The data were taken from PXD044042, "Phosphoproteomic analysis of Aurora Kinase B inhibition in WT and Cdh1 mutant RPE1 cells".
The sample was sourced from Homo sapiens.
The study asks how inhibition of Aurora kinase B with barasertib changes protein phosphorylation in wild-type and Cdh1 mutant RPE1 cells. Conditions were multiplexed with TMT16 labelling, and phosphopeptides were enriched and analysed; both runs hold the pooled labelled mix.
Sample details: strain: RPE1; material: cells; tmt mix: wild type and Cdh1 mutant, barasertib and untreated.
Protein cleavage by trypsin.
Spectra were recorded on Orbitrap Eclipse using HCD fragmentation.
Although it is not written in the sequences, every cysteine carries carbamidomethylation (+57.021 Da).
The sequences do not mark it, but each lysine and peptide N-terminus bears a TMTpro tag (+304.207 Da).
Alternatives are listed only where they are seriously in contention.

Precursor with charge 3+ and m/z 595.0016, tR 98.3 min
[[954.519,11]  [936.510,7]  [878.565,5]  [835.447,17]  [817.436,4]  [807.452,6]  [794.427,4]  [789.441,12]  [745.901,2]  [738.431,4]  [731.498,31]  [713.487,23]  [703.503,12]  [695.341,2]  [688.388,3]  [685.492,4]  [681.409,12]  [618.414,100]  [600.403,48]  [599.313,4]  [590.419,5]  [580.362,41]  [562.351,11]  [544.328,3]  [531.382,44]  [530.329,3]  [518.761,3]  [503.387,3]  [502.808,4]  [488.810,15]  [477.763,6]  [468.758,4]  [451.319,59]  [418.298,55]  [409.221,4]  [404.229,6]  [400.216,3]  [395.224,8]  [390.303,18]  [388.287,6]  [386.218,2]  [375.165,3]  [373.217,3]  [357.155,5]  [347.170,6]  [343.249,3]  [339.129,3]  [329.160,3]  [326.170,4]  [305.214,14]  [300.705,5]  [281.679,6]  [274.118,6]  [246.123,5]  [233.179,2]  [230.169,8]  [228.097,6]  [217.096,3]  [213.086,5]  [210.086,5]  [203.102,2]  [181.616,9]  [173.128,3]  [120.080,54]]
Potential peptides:
  IISIFS[Phospho]GTEK (99%)
Monoisotopic mass: 1781.9825 Da
Precursor error: +0.2 ppm
Matched intensity: 74%
Backbone bonds with an ion: 9 of 9
Source protein: Serine/threonine-protein kinase PAK 2 (PAK2, Q13177)
Position in protein: 53-62
Taxon: Homo sapiens
Peak identities: Imm-F at 120.080, y2-18(2+) at 281.679, intact tag at 305.214, a1 at 390.303, y5-98(2+) at 404.229, b1 at 418.298, y1 at 451.319, y6-98(2+) at 477.763, a2 at 503.387, b2 at 531.382, y2-18 at 562.351, y2 at 580.362, a3 at 590.419, b3-18 at 600.403, b3 at 618.414, y3 at 681.409, a4 at 703.503, b4-18 at 713.487, b4 at 731.498, y4 at 738.431, y5-98 at 807.452, b5 at 878.565, y6-98 at 954.519